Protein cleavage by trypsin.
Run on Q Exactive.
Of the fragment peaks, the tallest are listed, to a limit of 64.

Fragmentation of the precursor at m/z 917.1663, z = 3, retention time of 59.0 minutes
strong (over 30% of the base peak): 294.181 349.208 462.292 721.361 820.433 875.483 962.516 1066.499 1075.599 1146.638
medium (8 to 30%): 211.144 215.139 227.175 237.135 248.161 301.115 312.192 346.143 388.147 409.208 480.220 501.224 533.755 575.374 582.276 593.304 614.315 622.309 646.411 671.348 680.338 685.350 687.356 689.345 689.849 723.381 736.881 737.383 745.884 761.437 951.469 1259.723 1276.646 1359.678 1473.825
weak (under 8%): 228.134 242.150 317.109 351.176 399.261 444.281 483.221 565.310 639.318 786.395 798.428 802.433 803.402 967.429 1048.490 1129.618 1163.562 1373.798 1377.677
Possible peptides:
- VHNELQVMDPITLLAISNDALLTTK 99%
Modifications: none | Precursor error: +1.4 ppm | Intensity explained: 88% | Bond coverage: 22 of 24 | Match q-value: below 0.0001 | Measured neutral mass: 2748.477 Da
Identified fragments: 248.161 -> y2 | 349.208 -> y3 | 462.292 -> y4 | 575.374 -> y5 | 646.411 -> y6 | 761.437 -> y7 | 875.483 -> y8 | 962.516 -> y9 | 1075.599 -> y10 | 1146.638 -> y11 | 1259.723 -> y12 | 237.135 -> b2 | 351.176 -> b3 | 480.220 -> b4 | 593.304 -> b5 | 721.361 -> b6 | 820.433 -> b7 | 951.469 -> b8 | 1066.499 -> b9 | 533.755 -> b9^2 | 1163.562 -> b10 | 582.276 -> b10^2 | 1276.646 -> b11 | 1377.677 -> b12 | 689.345 -> b12^2 | 745.884 -> b13^2 | 802.433 -> b14^2 | 444.281 -> y4-H2O | 1129.618 -> y11-NH3 | 565.310 -> y11-NH3^2 | 803.402 -> b7-NH3 | 1048.490 -> b9-H2O | 1359.678 -> b12-H2O | 680.338 -> b12-H2O^2 | 736.881 -> b13-H2O^2 | 737.383 -> b13-NH3^2 | 211.144 -> internal-PI | 215.139 -> internal-IT | 227.175 -> internal-LL | 228.134 -> internal-QV | 242.150 -> internal-LQ | 294.181 -> internal-PIT-H2O | 301.115 -> internal-NDA | 312.192 -> internal-PIT | 317.109 -> internal-SND | 346.143 -> internal-VMD | 388.147 -> internal-SNDA | 399.261 -> internal-TLLA | 689.849 -> b12^2 iso1